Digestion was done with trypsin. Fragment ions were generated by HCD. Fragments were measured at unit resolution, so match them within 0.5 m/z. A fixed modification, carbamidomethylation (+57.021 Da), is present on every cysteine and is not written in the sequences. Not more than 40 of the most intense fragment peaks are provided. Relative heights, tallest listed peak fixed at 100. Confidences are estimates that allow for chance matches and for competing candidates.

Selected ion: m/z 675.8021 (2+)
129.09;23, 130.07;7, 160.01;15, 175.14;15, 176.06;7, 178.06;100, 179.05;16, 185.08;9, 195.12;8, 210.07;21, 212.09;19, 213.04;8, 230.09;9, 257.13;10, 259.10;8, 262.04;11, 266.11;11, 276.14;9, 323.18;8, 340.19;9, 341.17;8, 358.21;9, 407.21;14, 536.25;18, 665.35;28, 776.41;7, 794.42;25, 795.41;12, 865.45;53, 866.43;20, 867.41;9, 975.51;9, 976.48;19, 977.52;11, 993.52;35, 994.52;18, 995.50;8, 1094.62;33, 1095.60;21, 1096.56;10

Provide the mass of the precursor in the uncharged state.
By the relation M = (m/z − 1.00728) × 2, M is 1349.590 Da.

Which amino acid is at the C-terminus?
Arginine, symbol R.

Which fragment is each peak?
129.09 b2; 175.14 y1; 257.13 b3; 259.10 y2-NH3; 276.14 y2; 340.19 b4-H2O; 358.21 b4; 407.21 y3; 536.25 y4; 665.35 y5; 776.41 y6-H2O; 794.42 y6; 795.41 y6+i; 865.45 y7; 866.43 y7+i; 975.51 y8-H2O; 976.48 y8-NH3; 977.52 y8-NH3+i; 993.52 y8; 994.52 y8+i; 1094.62 y9; 1095.60 y9+i

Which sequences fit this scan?
1) GAQTQAEEEMTR | very strong, 99%

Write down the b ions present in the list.
b2, b3 and b4.

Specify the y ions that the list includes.
y1, y2, y3, y4, y5, y6, y7, y8 and y9.